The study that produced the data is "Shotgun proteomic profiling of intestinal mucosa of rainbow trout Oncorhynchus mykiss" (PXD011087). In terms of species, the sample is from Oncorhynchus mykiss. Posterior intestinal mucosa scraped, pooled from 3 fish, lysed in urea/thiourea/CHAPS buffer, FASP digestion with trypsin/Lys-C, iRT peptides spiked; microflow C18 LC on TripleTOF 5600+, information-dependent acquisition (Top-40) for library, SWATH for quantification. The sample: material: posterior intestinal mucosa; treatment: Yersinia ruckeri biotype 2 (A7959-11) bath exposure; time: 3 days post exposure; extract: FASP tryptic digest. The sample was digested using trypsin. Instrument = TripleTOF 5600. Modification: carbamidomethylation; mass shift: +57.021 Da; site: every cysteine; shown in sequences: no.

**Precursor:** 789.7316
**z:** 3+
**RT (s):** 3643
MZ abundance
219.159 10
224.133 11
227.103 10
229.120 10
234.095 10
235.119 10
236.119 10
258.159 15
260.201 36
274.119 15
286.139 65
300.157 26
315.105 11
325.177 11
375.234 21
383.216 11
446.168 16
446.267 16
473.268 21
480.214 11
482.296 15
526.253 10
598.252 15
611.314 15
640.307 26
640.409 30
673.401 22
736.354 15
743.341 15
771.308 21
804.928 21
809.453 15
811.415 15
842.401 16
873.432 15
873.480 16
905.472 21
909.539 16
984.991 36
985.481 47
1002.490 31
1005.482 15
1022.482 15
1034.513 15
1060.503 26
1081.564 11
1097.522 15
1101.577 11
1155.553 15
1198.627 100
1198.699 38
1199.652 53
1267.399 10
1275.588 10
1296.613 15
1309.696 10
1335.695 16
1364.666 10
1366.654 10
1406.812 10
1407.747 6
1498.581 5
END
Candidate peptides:
1. GEVICTVTTAHPLDEANLADLK, probability 90%
Bond coverage: 11 of 21
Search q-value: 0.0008
Protein: Oligomycin sensitivity conferral protein (LOC110520444, A0A8C7Q087)
Protein positions: 132-153
Species: Oncorhynchus mykiss
Marked peaks:
1198.627	y(11)
286.139	b(3)
260.201	y(2)
984.991	y(18)^2+
300.157	internal-LAD
673.401	y(6)
804.928	y(15)^2+
375.234	y(3)
446.267	y(4)
1335.695	y(12)
842.401	b(8)-18
873.480	y(8)
1101.577	y(10)
526.253	internal-PLDEA